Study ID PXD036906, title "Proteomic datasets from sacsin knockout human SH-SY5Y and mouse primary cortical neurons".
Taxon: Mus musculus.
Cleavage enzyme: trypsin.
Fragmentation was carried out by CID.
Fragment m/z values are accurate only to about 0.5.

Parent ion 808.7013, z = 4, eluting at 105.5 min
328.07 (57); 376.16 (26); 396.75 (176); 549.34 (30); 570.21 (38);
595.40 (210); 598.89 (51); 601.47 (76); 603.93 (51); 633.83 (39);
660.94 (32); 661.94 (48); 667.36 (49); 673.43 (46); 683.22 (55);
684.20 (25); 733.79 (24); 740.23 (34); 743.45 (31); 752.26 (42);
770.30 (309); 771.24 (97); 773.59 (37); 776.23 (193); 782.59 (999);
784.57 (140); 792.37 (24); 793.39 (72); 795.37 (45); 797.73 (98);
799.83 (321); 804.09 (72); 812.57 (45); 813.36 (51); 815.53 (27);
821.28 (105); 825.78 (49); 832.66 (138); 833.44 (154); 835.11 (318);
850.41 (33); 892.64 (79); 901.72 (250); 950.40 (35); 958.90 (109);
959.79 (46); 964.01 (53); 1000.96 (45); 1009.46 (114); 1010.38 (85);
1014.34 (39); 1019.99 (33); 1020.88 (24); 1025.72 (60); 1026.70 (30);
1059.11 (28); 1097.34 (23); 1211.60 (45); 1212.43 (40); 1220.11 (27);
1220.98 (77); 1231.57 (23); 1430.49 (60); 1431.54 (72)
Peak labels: 376.16 (y1), 396.75 (y4^2), 603.93 (y8^2), 782.59 (y11^2), 833.44 (y12^2), 901.72 (y13^2), 958.90 (y14^2), 1009.46 (y15^2), 1059.11 (y16^2), 1231.57 (y19^2), 770.30 (b5), 784.57 (b12^2), 835.11 (b13^2), 771.24 (b5+i)
Top hit: [+229.1629]-ILNLSPFTVTDHTPMETVVDIFRK[+229.1629]
Probability: 0.99
Mods: a TMT 6/10/11-plex tag on the N-terminus and a TMT 6/10/11-plex tag on K24; Error: -0.6 ppm; Bonds covered: 10 of 23; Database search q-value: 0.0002